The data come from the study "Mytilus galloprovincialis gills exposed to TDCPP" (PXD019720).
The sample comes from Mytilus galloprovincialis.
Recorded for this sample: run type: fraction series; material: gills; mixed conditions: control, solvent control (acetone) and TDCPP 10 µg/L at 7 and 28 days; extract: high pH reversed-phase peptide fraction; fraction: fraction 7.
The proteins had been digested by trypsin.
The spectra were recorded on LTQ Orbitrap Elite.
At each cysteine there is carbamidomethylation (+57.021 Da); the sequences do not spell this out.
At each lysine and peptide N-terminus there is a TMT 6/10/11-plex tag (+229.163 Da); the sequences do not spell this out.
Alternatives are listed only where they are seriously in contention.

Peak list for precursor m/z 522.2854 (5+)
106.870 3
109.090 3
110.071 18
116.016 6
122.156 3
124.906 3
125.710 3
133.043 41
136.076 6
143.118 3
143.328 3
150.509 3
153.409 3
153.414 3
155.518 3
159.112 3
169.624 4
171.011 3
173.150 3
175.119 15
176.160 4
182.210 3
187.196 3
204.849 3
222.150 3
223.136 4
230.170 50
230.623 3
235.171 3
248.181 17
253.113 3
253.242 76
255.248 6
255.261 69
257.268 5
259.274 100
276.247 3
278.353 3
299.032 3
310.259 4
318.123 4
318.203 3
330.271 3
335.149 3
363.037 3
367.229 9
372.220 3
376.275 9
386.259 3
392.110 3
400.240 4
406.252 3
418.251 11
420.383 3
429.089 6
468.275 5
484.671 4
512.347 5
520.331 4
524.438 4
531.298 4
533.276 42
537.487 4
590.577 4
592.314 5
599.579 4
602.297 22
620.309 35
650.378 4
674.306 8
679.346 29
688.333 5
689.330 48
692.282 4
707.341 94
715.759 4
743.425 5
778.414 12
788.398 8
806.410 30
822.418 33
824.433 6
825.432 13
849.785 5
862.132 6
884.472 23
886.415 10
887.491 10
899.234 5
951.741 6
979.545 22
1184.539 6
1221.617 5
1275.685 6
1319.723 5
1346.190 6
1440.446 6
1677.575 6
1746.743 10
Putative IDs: {"STDSSVCPGKVKTTHCR": "99%"}
Mods: only the fixed ones
Calculated mass: 2606.3877 Da
Precursor error: +1.1 ppm
Intensity explained: 42%
Cleavages seen: 8 of 16
Protein: SUEL-type lectin domain-containing protein (MGAL_10B065918, A0A8B6CG91)
Measured neutral mass: 2606.391 Da
Order taken from the database: S1-T2, C7-K12, T13-H15
Ions assigned: 175.119 y1; 335.149 y2; 674.306 y5; 418.251 b2; 533.276 b3; 620.309 b4; 707.341 b5; 806.410 b6; 318.123 y2-NH3; 400.240 b2-H2O; 602.297 b4-H2O; 689.330 b5-H2O; 788.398 b6-H2O; 592.314 a4; 679.346 a5; 778.414 a6; 110.071 imm(H); 133.043 imm(C(cam)); 230.170 whole tag